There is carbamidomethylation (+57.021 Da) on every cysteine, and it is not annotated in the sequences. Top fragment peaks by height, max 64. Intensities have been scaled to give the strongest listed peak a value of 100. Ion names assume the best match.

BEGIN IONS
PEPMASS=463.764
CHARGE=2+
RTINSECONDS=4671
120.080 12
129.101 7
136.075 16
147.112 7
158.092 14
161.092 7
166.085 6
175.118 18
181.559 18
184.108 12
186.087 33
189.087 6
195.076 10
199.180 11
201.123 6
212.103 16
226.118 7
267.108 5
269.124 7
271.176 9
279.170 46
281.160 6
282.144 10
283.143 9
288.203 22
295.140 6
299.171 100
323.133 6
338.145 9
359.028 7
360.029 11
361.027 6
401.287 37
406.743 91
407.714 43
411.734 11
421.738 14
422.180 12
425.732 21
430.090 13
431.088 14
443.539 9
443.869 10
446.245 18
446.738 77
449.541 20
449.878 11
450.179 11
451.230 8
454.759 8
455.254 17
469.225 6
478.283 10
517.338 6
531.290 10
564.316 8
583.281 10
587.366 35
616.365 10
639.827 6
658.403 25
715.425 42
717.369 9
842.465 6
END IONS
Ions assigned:
  175.118 y1 +R
  288.203 y2 +L
  401.287 y3 +I
  587.366 y4 +W
  658.403 y5 +A
  715.425 y6 +G
  406.743 y7 2+ +P
  212.103 b2 +NP
  269.124 b3 +G
  158.092 y1-NH3
  271.176 y2-NH3
  195.076 b2-NH3
  323.133 b4-NH3
  184.108 a2
  454.759 precursor-H2O 2+
  455.254 precursor-NH3 2+
  226.118 internal PGA
First choice: NPGAWILR (prob. 99%)
Modified residues: none; Theoretical neutral mass: 925.5134 Da; Bond coverage: 7 of 7; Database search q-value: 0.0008; Species: Mus musculus; Residues the ladder does not order: none

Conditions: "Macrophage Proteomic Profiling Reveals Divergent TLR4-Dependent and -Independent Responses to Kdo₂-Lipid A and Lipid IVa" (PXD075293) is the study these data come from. The sample originates from Mus musculus. Experimental condition: strain: immortalized bone-marrow-derived macrophages (iBMDM); material: cells; genotype: wild type; treatment: Pam3CSK4 priming then transfected Kdo2-lipid A (double stimulation); time: 6 h priming then 24 h transfection. Proteolytic enzyme: trypsin. The peptide ions were fragmented by HCD; the mass spectrometer was LTQ Orbitrap Elite.